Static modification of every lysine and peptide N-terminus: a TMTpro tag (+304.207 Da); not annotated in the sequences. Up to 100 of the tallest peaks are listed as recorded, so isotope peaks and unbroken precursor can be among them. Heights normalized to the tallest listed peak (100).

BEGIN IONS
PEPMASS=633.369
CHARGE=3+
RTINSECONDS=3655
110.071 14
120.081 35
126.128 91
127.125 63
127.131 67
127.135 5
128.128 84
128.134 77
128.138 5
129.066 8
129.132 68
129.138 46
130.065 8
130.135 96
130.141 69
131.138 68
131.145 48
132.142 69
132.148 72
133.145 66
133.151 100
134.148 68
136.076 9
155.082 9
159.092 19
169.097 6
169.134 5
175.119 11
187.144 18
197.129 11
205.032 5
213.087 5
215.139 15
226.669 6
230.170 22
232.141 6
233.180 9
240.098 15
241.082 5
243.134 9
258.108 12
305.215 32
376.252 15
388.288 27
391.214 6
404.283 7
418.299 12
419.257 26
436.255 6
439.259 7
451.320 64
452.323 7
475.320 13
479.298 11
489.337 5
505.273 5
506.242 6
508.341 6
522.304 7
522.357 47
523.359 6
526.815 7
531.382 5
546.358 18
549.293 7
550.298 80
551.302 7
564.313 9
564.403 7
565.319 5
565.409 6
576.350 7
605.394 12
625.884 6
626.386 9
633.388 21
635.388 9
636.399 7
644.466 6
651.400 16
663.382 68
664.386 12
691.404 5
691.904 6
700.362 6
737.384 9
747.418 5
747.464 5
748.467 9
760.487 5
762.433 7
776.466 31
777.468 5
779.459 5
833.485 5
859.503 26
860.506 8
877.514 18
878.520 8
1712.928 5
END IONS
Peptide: NMLLTLEQEAK, 0.99
PTMs: only the fixed ones | Elemental formula: C71[13C]14H146N16[15N]4O25S | Monoisotopic mass: 1897.0840 Da | Matched intensity: 75% | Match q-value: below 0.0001 | Source protein: Large ribosomal subunit protein uL29m (MRPL47, Q9HD33) | Organism: Homo sapiens | Stretches of unproven order: L6-E7
Fragment matches:
- tag reporter, 126.13
- tag reporter, 127.13
- tag reporter, 127.13
- tag reporter, 127.14
- tag reporter, 128.13
- tag reporter, 128.13
- tag reporter, 128.14
- tag reporter, 129.13
- tag reporter, 129.14
- tag reporter, 130.14
- tag reporter, 130.14
- tag reporter, 131.14
- tag reporter, 131.15
- tag reporter, 132.14
- tag reporter, 132.15
- tag reporter, 133.15
- tag reporter, 133.15
- tag reporter, 134.15
- whole tag, 305.22
- b1, 419.26
- y1, 451.32
- y1 M+1, 452.32
- a2, 522.30
- y2, 522.36
- y2 M+1, 523.36
- b2, 550.30
- b2 M+1, 551.30
- y3-18, 633.39
- a3, 635.39
- y3, 651.40
- b3, 663.38
- b3 M+1, 664.39
- a4, 748.47
- y4-17, 762.43
- b4, 776.47
- b4 M+1, 777.47
- y4, 779.46
- b5-18, 859.50
- b5-18 M+1, 860.51
- b5, 877.51
- b5 M+1, 878.52

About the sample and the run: Sample origin: Homo sapiens. Protease for the digest: trypsin. Acquisition details: instrument Orbitrap Exploris 480, fragmentation HCD.